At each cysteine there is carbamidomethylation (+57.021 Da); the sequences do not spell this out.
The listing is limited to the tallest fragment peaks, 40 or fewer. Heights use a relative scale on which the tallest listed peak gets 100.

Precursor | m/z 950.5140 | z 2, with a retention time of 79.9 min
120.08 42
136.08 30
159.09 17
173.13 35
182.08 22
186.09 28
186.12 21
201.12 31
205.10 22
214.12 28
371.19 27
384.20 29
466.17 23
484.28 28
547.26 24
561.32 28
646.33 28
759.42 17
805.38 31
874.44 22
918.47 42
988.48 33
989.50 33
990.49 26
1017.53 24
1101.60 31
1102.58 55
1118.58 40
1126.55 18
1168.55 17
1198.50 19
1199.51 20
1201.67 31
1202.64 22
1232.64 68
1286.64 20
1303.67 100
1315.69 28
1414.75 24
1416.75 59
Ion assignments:
561.32,y_4
805.38,y_6 +ED
918.47,y_7 +I
1017.53,y_8 +V
1118.58,y_9 +T
1232.64,y_10 +N
1303.67,y_11 +A
1416.75,y_12 +L
371.19,b_4
484.28,b_5 +L
1286.64,y_11-NH3
159.09,W immonium
Sequence: IAEGLLANTVIEDWTVR
Estimated probability: 0.99
Also possible: nothing close
Modifications: none | Elemental formula: C85H138N22O27 | Monoisotopic mass: 1899.0102 Da | Mass error: +1.7 ppm | Explained intensity: 39% | Bonds covered: 9 of 16 | Observed mass: 1899.013 Da

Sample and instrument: Digestion protease: trypsin. The measurements used Q Exactive as the mass spectrometer and HCD for fragmentation.